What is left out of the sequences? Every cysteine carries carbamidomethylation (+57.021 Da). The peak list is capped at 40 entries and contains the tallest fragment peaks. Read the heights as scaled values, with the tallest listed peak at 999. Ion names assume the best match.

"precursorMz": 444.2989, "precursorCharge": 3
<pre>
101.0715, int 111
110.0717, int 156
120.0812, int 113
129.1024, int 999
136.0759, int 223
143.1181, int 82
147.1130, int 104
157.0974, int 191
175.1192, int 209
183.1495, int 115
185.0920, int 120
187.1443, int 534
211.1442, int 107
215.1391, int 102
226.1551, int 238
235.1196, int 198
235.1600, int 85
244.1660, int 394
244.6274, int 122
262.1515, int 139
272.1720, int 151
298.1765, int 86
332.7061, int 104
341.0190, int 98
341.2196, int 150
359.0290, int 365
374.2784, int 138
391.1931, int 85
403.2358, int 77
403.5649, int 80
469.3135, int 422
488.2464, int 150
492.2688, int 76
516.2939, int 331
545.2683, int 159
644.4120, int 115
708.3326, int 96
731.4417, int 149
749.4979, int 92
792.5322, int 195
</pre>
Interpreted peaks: 129.1024 (y1-H2O), 147.1130 (y1), 157.0974 (a2), 185.0920 (b2), 226.1551 (y2-H2O), 235.1600 (y4 2+), 244.1660 (y2), 298.1765 (b3), 469.3135 (y4), 749.4979 (b7), 792.5322 (y7)
Plausible peptides:
1. SPIIKPLIPKPK: 99%
Modified residues: none | Calculated mass: 1329.8748 Da | Explained intensity: 39% | Bond coverage: 7 of 11 | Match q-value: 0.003 | Source protein: WD repeat and HMG-box DNA-binding protein 1 (WDHD1, O75717) | Position in protein: 958-969

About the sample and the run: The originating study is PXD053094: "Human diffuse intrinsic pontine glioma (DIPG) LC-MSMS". The origin of the sample is Homo sapiens. The sample: material: anti-Flag immunoprecipitate from whole-cell lysate; extract: Flag affinity pull-down, SDS-PAGE gel bands. Digestion was done with trypsin. Instrument: Q Exactive HF; fragmentation: HCD.